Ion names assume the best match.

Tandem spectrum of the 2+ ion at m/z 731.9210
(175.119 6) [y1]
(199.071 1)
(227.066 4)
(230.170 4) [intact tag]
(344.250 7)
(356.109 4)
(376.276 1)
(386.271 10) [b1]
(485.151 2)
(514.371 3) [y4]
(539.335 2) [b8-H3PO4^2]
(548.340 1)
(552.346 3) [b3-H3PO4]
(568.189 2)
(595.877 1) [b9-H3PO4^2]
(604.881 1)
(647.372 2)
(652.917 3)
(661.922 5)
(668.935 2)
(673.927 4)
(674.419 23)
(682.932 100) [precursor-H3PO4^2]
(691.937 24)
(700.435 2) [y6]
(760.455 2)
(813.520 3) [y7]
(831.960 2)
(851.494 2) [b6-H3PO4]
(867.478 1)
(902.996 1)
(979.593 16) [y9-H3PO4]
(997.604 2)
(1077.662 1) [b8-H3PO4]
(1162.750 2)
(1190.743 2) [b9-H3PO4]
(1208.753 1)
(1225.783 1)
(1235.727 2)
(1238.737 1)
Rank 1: (tmt)-RPS(ph)LGELLLR
Est. probability: 0.99
Formula: C59[13C]4H113N17[15N]O19P
Theoretical neutral mass: 1461.8272 Da
Error: +0.2 ppm
Matched intensity: 60%
Backbone bonds with an ion: 5 of 9
Protein match: FHF complex subunit HOOK-interacting protein 1B (Fhip1b, Q3U2I3)
Protein positions: 861-870
Protein's organism: Mus musculus
Order not fixed by the main ion series: P2-S3, G5-E6

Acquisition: Organism: Mus musculus. Sample conditions: strain: C57BL/6J; material: quadriceps muscle; extract: TiO2 phosphopeptide enrichment (acetyl-lysine flow-through); sex: female; mixed groups: young, aged, aged + Corylin, pooled reference. Proteolytic enzyme: trypsin. Run on Orbitrap Fusion Lumos.